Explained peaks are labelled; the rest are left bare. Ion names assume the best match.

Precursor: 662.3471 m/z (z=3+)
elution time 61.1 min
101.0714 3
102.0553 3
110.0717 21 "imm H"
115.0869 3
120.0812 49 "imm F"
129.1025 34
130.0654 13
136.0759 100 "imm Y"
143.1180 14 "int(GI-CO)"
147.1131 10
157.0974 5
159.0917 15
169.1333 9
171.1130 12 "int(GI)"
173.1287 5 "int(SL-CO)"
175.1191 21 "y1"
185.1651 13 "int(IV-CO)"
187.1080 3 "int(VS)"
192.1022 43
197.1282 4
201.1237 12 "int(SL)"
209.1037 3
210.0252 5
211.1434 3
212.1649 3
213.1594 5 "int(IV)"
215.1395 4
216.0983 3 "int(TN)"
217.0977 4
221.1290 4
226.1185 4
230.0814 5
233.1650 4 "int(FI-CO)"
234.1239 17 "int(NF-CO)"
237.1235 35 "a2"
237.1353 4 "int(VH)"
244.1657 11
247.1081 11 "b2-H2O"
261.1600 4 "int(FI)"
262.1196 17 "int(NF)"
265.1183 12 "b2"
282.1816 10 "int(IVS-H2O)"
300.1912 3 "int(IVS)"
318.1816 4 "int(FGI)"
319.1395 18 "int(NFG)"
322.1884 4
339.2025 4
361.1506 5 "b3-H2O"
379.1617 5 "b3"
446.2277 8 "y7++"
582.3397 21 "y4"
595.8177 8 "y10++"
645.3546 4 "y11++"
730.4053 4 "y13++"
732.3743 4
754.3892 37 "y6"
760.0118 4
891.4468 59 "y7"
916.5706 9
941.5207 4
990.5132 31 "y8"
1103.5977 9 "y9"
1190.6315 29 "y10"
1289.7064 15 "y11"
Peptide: YTNFGIVSLVHGDFFIR
Assignment confidence: 99%
Molecular formula: C95H137N23O24
Precursor error: -0.6 ppm
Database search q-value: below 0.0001
Residues whose order the peaks leave open: Y1-T2, G5-I6, G12-D13, F14-I16

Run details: Sample conditions: material: SDS-PAGE gel band of immunoprecipitate; treatment: immunoprecipitation with monoclonal antibody; extract: antibody pull-down, in-gel digest. Digest: trypsin. Fragmentation technique: HCD.